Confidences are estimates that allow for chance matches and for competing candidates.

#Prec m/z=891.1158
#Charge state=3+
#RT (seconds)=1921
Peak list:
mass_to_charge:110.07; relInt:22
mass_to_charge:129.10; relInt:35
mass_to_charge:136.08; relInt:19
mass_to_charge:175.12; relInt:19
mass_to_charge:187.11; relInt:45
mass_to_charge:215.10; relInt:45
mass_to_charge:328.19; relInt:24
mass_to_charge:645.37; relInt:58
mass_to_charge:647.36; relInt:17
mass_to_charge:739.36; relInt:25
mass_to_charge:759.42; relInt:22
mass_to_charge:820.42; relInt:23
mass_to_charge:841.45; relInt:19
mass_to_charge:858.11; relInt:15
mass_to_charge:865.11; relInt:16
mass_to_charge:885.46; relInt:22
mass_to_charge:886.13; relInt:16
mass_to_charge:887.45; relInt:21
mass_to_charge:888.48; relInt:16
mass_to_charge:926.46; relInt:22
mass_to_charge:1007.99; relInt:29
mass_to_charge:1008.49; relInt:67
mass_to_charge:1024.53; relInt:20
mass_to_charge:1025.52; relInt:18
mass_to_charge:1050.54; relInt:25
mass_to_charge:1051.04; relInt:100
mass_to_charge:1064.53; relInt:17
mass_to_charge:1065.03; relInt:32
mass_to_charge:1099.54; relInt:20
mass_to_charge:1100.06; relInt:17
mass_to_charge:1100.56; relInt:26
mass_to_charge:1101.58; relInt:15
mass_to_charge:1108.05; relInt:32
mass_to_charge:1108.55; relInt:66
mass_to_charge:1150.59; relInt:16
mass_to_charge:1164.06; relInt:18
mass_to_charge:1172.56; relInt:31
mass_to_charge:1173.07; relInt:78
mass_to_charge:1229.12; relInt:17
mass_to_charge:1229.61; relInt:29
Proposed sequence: DVIESLYNNHDSFLHQNPPYLR [fairly high]
Modifications: none | Chemical formula: C120H175N33O37 | Theoretical neutral mass: 2670.2827 Da | Mass error: +16.0 ppm | Share of listed intensity explained: 64% | Cleavages seen: 10 of 21 | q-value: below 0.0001 | Protein: Cyclopropane-fatty-acyl-phospholipid synthase (DEACI_1474, A0A8S0VX35) | Neutral mass: 2670.326 Da | Stretches of unproven order: D1-V2, N8-L14, H15-Q16, P18-L21
What each peak is: 1173.07 is y19++ iso1 | 1008.49 is y16++ iso1 | 1108.55 is y18++ iso1 | 645.37 is y5+ | 215.10 is b2+ | 187.11 is a2+ | 1065.03 is y17++ iso1 | 1108.05 is y18++ | 1172.56 is y19++ | 1229.61 is y20++ iso1 | 1007.99 is y16++ | 328.19 is b3+ | 820.42 is b7+ | 110.07 is imm(H) | 926.46 is y15++ | 759.42 is y6+ | 1024.53 is y8+ | 1099.54 is y18-NH3++ | 136.08 is imm(Y) | 175.12 is y1+ | 1164.06 is y19-NH3++ | 1229.12 is y20++ | 1064.53 is y17++

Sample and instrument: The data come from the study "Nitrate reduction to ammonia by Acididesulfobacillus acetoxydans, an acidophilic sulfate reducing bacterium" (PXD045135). The material is from Acididesulfobacillus acetoxydans. Experimental condition: strain: DSM 29876; material: cells; medium: anoxic basal medium with glycerol and yeast extract; time: mid-exponential phase; treatment: nitrate as electron acceptor (20 mM nitrate). Digestion: trypsin. The instrument was Orbitrap Exploris 480, and the fragmentation method was HCD.